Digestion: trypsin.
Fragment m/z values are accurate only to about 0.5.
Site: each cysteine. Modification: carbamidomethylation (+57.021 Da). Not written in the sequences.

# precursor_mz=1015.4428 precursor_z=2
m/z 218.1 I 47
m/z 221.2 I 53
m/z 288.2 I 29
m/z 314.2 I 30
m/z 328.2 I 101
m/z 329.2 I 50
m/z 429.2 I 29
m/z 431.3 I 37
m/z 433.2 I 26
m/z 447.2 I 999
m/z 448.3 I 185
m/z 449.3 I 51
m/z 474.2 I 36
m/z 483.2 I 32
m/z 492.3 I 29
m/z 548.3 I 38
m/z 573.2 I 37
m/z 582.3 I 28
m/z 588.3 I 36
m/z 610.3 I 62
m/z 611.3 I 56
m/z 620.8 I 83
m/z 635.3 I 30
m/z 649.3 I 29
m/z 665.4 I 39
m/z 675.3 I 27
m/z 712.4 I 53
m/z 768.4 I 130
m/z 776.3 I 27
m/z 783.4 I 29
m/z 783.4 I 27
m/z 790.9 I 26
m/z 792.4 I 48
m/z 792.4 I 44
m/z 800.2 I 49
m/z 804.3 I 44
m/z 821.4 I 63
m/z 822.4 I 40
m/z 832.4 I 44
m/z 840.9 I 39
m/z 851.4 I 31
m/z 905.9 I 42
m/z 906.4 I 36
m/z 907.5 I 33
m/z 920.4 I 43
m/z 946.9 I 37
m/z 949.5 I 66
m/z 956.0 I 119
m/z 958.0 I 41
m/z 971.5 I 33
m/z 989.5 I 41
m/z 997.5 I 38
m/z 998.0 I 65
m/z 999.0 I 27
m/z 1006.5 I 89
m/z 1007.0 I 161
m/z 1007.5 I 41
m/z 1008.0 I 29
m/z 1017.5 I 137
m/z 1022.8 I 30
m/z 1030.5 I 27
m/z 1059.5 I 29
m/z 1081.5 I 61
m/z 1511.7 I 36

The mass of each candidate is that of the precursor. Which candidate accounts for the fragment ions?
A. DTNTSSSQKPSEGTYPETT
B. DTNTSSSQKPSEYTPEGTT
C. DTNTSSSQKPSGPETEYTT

Choice A, DTNTSSSQKPSEGTYPETT. Matching b and y ions: 15 for A, 11 for B and 10 for C.

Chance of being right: 0.99
Assignments: {"221.2": "y2+", "314.2": "b3-NH3+", "429.2": "y4-H2O+", "447.2": "y4+", "448.3": "y4+ isotope", "588.3": "b6-H2O+", "610.3": "y5+", "665.4": "a7+", "675.3": "b7-H2O+", "768.4": "y7+", "804.3": "b8-NH3+", "821.4": "b8+", "822.4": "b8+ isotope", "949.5": "b9+", "956.0": "b18++", "958.0": "y18++", "1006.5": "prec-H2O++", "1081.5": "y10+", "1511.7": "y14+"}